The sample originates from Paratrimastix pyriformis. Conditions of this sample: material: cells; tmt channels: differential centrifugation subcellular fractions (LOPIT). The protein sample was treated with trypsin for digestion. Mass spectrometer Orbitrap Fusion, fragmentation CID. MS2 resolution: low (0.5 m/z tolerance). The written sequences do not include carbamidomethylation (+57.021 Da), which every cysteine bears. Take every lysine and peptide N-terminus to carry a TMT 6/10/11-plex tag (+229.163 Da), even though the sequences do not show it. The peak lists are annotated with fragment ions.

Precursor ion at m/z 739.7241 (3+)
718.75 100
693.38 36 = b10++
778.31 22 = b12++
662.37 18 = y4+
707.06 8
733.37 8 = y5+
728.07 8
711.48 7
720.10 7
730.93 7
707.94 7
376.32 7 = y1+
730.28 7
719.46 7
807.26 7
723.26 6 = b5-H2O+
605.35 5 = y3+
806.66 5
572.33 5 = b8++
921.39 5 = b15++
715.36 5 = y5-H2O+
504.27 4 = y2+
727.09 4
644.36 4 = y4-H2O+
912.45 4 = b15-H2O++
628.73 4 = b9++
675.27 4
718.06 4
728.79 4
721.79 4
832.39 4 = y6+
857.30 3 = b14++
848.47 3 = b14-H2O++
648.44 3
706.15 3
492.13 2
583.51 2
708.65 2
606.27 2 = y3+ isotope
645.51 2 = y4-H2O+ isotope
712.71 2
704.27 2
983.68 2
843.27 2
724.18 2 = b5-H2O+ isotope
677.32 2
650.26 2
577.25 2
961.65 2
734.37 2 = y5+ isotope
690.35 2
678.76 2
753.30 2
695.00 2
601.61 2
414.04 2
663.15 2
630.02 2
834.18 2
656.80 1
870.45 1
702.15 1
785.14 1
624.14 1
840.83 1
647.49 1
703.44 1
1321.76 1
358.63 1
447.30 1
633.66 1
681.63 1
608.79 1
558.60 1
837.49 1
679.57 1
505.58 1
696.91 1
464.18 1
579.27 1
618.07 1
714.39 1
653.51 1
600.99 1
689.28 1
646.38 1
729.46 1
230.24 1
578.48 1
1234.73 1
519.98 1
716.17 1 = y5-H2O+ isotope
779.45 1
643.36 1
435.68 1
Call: TSGEHEICLEVAGTQK
Reliability: 99%
Modified residues: only the fixed ones; Calculated monoisotopic mass: 2216.1513 Da; Intensity explained: 36%; Cleavages seen: 8 of 15; Measured neutral mass: 2216.150 Da